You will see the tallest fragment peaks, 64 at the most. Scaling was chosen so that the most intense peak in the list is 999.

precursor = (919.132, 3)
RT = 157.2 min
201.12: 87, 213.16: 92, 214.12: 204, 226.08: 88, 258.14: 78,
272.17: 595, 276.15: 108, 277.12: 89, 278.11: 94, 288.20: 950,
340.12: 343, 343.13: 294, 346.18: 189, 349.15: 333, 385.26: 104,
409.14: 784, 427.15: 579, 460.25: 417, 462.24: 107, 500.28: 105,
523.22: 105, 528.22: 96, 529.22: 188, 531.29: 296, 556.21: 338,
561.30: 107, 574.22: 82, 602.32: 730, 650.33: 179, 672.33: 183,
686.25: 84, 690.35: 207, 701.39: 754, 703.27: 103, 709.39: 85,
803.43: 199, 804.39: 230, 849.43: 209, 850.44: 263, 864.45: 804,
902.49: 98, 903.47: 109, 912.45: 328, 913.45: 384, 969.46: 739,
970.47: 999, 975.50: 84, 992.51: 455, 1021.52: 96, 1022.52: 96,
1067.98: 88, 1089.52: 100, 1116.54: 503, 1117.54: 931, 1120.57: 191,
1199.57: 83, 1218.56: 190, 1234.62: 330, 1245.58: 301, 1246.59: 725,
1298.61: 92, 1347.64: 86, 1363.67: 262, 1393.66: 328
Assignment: TGW(+3.99)LVEIVNYNVENQQYVAAGDLR
Probability correct: 0.85
PTMs: oxidation to kynurenine on W3 | Formula: C122H187N33O40 | Calculated mass: 2754.3613 Da | Explained intensity: 38% | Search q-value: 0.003 | From protein: Fatty acid synthase subunit beta (FAS1, P07149) | Residues: 1882-1905 | Precursor neutral mass: 2754.374 Da
Fragment matches:
  288.20 y2+ +LR
  460.25 y4+ +GD
  531.29 y5+ +A
  602.32 y6+ +A
  701.39 y7+ +V
  864.45 y8+ +Y
  992.51 y9+ +Q
  1120.57 y10+ +Q
  1234.62 y11+ +N
  1363.67 y12+ +E
  349.15 b3+ +TGW(+3.99)
  462.24 b4+ +L
  561.30 b5+ +V
  690.35 b6+ +E
  803.43 b7+ +I
  902.49 b8+ +V
  975.50 y9-NH3+
  1089.52 y19-NH3++
  672.33 b6-H2O+
  913.45 parent-NH3+++

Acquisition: Origin (species): Saccharomyces cerevisiae. Sample conditions: material: whole cell lysate, affinity pulldown eluate; medium: YPD; time: mid-exponential phase. Proteins were digested with trypsin. Recorded on Q Exactive.